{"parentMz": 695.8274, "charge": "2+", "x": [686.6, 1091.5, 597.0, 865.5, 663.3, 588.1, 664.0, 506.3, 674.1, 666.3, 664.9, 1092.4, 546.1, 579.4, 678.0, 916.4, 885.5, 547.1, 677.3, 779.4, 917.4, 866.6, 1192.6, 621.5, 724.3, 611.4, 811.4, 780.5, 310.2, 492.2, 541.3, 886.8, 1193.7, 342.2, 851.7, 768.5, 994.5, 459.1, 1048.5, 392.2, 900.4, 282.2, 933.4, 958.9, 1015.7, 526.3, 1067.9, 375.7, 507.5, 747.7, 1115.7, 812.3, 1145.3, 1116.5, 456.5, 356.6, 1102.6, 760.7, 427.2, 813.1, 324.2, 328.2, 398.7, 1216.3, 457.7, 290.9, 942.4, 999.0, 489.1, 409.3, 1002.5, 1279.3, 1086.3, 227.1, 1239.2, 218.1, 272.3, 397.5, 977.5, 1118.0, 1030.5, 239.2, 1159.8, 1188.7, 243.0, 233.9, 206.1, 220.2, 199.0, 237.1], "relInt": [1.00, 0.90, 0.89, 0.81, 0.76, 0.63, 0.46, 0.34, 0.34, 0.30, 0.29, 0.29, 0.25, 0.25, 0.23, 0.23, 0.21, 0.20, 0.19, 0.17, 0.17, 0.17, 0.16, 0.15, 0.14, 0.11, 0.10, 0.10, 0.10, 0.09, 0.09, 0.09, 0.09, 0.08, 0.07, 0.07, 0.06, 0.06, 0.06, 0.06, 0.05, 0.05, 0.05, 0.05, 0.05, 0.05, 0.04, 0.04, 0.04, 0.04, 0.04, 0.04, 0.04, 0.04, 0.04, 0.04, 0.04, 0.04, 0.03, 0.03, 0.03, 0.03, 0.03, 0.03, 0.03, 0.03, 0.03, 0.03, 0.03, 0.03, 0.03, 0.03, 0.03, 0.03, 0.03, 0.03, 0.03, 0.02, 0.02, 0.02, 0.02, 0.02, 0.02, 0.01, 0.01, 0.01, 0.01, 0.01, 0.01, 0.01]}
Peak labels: 506.3 = y4, 621.5 = y5 +D, 768.5 = y6 +F, 865.5 = y7 +P, 994.5 = y8 +E, 1091.5 = y9 +P, 1192.6 = y10 +T, 597.0 = y10^2+, 526.3 = b5, 885.5 = b8 +PFD, 977.5 = y8-NH3, 282.2 = b3-H2O, 272.3 = a3, 686.6 = precursor-H2O^2+, 507.5 = y4 iso1, 866.6 = y7 iso1, 1092.4 = y9 iso1, 1193.7 = y10 iso1
Putative peptide: TPTPEPFDSE(me)TR
Probability: 85%
Runners-up: something unlisted (15%)
Modifications: methylation on E10
Molecular formula: C60H91N15O23
Calculated monoisotopic mass: 1389.6412 Da
Error: -0.7 ppm
Explained intensity: 43%
Bond coverage: 7 of 11
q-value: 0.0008
Taxon: Homo sapiens
Residues the ladder does not order: T1-P2, S9-R12

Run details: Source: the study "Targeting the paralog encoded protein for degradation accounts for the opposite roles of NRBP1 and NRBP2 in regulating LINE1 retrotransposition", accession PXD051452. The sample under study is from Homo sapiens. Experimental condition: strain: MCF-7; material: cells; extract: immunoprecipitate, in-gel trypsin digest. The digestion used trypsin. Low-resolution MS/MS; allow 0.5 m/z on fragment masses.